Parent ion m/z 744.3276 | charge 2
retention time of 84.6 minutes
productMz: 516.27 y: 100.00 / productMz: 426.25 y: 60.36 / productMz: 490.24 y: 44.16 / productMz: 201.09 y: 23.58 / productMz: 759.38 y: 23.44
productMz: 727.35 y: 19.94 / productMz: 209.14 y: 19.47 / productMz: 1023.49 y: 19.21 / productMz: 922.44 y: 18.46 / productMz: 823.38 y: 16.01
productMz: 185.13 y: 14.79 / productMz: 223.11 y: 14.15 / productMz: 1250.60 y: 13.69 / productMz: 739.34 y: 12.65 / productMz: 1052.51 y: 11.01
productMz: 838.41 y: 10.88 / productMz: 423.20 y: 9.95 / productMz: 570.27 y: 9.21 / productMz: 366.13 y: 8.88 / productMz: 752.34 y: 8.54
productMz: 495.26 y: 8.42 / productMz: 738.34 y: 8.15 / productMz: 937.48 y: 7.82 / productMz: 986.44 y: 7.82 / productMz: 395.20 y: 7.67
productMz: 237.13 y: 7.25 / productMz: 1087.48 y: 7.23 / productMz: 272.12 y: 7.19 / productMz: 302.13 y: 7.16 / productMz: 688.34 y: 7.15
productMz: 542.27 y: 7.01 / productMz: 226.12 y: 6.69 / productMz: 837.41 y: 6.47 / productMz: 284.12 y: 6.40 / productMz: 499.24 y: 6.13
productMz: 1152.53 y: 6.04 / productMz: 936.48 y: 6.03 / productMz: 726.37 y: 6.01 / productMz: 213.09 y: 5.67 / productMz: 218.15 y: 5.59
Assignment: EAAETYAFDPAM(+15.99)R (almost certain)
Mods: oxidation on M12 | Chemical formula: C64H94N16O23S | Error: +0.5 ppm | Matched intensity: 42% | Backbone bonds with an ion: 7 of 12 | Protein's organism: Chlorobaculum tepidum | Stretches of unproven order: E1-A2, F8-D9, P10-R13
Assignments:
ion	m/z
b2	201.09
b3	272.12
y4-CH4SO	426.25
y4	490.24
y6-CH4SO	688.34
y6	752.34
y7-CH4SO	759.38
y7	823.38
y8-CH4SO	922.44
y8	986.44
y9-CH4SO	1023.49
y9	1087.48
y10-CH4SO	1152.53
Apparently also in the isolation window: LASYDVVNEGGYAK, 2+, precursor 743.36. Ions: b2 185.13, y2 218.15, y5 495.26, y7 738.34, y8 837.41, y9 936.48

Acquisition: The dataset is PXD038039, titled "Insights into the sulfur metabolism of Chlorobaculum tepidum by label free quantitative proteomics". Organism: Chlorobaculum tepidum TLS. Experimental condition: material: whole cell lysate; time: 40 hours post incubation. The proteins had been digested by trypsin. How were the ions fragmented? By HCD.